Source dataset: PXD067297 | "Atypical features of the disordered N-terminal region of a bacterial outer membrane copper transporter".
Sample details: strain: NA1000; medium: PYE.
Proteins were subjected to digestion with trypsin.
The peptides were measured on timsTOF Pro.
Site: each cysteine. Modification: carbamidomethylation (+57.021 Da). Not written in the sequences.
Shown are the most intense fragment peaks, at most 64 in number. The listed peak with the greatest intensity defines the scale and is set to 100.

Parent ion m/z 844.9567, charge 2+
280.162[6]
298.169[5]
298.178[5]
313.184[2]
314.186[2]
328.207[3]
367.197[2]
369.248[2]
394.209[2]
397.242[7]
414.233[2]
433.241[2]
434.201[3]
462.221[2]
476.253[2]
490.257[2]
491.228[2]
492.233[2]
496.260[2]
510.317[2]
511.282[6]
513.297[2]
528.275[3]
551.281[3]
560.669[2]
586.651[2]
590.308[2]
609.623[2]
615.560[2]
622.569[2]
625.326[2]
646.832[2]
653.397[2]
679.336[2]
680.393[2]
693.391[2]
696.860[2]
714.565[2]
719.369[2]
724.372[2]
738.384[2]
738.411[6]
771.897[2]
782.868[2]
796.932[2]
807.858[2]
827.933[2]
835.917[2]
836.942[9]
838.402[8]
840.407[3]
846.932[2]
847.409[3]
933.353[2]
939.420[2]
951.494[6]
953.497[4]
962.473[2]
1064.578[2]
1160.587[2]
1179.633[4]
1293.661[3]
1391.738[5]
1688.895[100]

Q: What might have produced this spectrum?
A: PTVVNGGIINAYGTNAK (confidence 99%)

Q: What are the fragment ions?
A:
  433.241 y4
  490.257 y5
  724.372 y7
  838.402 y8
  951.494 y9
  476.253 y9++
  1064.578 y10
  646.832 y13++
  1391.738 y14
  298.178 b3
  397.242 b4
  511.282 b5
  625.326 b7
  738.411 b8
  1160.587 y12-H2O
  280.162 b3-H2O
  551.281 b6-NH3
  369.248 a4
  1688.895 parent
  313.184 int. VVN
  414.233 int. TVVN

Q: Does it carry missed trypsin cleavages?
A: No missed sites.